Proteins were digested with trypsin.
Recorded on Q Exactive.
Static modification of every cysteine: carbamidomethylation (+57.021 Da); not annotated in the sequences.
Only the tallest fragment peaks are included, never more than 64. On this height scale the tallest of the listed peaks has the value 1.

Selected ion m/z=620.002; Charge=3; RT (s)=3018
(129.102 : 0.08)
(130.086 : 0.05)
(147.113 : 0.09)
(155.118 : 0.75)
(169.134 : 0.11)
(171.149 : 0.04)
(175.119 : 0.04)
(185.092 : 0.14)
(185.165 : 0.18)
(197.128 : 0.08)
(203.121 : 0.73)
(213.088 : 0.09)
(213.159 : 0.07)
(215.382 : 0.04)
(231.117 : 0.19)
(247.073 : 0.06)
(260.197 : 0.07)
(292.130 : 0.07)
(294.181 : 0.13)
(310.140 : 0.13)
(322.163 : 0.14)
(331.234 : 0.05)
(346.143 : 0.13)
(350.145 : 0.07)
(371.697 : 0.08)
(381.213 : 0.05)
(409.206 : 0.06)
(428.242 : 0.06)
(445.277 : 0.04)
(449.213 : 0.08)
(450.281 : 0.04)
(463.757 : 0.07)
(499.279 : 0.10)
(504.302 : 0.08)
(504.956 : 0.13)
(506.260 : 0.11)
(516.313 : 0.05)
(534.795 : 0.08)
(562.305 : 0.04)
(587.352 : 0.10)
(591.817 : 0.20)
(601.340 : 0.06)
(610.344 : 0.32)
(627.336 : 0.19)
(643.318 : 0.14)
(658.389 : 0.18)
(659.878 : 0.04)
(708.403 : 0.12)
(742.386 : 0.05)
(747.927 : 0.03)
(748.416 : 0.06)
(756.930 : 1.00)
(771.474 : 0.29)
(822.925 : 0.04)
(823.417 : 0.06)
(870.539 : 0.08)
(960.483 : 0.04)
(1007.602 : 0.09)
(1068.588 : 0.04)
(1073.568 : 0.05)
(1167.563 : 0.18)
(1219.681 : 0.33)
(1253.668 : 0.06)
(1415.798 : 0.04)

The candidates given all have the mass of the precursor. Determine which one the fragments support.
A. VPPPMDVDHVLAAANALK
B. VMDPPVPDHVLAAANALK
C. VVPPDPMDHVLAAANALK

Answer: B
For the b and y ions, the match counts are 13 for A, 20 for B and 14 for C.

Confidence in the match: confident
Marked peaks: y1-H2O+ (129.102), y1-NH3+ (130.086), y1+ (147.113), int PV-CO (169.134), int DP-CO (185.092), int VL-CO (185.165), int PV (197.128), a2+ (203.121), int DP (213.088), int VL (213.159), b2+ (231.117), int MD (247.073), y2+ (260.197), y6++ (294.181), int DPP (310.140), y3+ (331.234), b3+ (346.143), int PDH (350.145), int DPPV (409.206), y4+ (445.277), int VPDH (449.213), y10++ (504.302), y15+++ (504.956), int PPVPD (506.260), y5+ (516.313), y6+ (587.352), y12-H2O++ (601.340), y12++ (610.344), int PPVPDH (643.318), y7+ (658.389), y13++ (659.878), y14++ (708.403), y15-H2O++ (747.927), y15-NH3++ (748.416), y15++ (756.930), y8+ (771.474), y9+ (870.539), y10+ (1007.602), y12+ (1219.681), y14+ (1415.798)